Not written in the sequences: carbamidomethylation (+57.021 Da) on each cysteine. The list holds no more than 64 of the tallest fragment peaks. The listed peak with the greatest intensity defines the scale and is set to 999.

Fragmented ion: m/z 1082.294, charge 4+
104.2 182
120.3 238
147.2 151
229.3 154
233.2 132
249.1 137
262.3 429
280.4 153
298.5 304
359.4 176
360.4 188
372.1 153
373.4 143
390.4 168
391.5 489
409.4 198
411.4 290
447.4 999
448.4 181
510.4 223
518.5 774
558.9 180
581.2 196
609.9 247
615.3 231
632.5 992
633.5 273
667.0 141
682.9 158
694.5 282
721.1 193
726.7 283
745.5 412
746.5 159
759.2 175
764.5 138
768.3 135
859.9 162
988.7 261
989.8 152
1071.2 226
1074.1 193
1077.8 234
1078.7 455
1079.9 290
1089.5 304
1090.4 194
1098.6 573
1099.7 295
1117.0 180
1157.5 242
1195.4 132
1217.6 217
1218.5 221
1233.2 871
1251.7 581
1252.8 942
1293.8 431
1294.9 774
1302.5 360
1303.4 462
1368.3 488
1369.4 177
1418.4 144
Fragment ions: 147.2 y1, 262.3 y2, 390.4 y3, 447.4 y4, 518.5 y5, 632.5 y6, 745.5 y7, 988.7 y9, 558.9 y10++, 1217.6 y11, 298.5 b3, 411.4 b4, 510.4 b5, 694.5 b7, 1098.6 b21++, 1195.4 b23++, 1251.7 b24++, 1302.5 b25++, 1071.2 b30+++, 280.4 b3-H2O, 1089.5 b21-H2O++, 373.4 y3-NH3 or y7++, 104.2 imm(M), 120.3 imm(F), 448.4 y4 iso1, 633.5 y6 iso1, 746.5 y7 iso1, 989.8 y9 iso1
Interpretation: SPLLVAITHPDPTSEHLPTTSPPITMVEFTQENLNAGQDK (confidence 99%)
Formula: C190H301N49O64S
Monoisotopic mass: 4325.1526 Da
Matched intensity: 48%
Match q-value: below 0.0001
Precursor neutral mass: 4325.147 Da
Stretches of unproven order: S1-L3, A6-I7, T8-S21, M26-F29, E32-N33

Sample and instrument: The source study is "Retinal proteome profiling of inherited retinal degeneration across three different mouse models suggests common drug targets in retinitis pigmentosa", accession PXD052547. Species sampled: Mus musculus. Experimental condition: material: retina; genotype: RhoP23H/WT heterozygous; health: retinitis pigmentosa model (autosomal dominant). Cleavage enzyme: trypsin. Instrument: Orbitrap Fusion Lumos (fragmentation by HCD). MS2 resolution: low (0.5 m/z tolerance).